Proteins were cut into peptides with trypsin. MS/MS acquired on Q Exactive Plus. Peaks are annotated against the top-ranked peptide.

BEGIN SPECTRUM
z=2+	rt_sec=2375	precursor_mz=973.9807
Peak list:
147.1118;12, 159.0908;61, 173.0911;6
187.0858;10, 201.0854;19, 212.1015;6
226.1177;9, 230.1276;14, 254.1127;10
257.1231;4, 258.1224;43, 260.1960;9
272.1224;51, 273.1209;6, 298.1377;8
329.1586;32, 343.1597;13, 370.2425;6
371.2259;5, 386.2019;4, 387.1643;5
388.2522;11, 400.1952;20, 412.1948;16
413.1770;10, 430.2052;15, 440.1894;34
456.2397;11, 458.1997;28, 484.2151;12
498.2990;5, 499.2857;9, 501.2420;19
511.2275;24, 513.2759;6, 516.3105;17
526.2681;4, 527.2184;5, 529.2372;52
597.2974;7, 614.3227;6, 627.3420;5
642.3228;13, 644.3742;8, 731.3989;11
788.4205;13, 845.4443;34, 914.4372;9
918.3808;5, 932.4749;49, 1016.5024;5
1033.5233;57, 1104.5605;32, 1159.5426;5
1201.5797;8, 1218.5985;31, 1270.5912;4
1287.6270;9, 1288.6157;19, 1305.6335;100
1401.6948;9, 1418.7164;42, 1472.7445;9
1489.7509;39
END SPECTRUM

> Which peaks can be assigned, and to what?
{"147.11": "y1 +K", "260.20": "y2 +I", "388.25": "y3 +Q", "516.31": "y4 +Q", "644.37": "y5 +Q", "731.40": "y6 +S", "788.42": "y7 +G", "845.44": "y8 +G", "932.47": "y9 +S", "1033.52": "y10 +T", "1104.56": "y11 +A", "1218.60": "y12 +N", "1305.63": "y13 +S", "1418.72": "y14 +I", "1489.75": "y15 +A", "201.09": "b2 +EA", "272.12": "b3 +A", "458.20": "b4 +W", "529.24": "b5 +A", "642.32": "b6 +I", "914.44": "b9 +SNA", "1159.54": "b12 +TSG", "370.24": "y3-H2O", "371.23": "y3-NH3", "498.30": "y4-H2O", "499.29": "y4-NH3", "627.34": "y5-NH3", "1016.50": "y10-NH3", "1201.58": "y12-NH3", "1287.63": "y13-H2O", "1288.62": "y13-NH3", "1401.69": "y14-NH3", "254.11": "b3-H2O", "440.19": "b4-H2O", "511.23": "b5-H2O", "173.09": "a2", "430.21": "a4", "501.24": "a5", "614.32": "a6", "230.13": "int AW-CO", "257.12": "int QQ", "258.12": "int AW", "329.16": "int AAW", "386.20": "int AISN", "400.20": "int AAWA", "159.09": "imm W"}

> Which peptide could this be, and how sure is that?
EAAWAISNATSGGSQQQIK
Probability: 99%

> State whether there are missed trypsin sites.
None.

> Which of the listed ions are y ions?
y1, y2, y3, y4, y5, y6, y7, y8, y9, y10, y11, y12, y13, y14 and y15.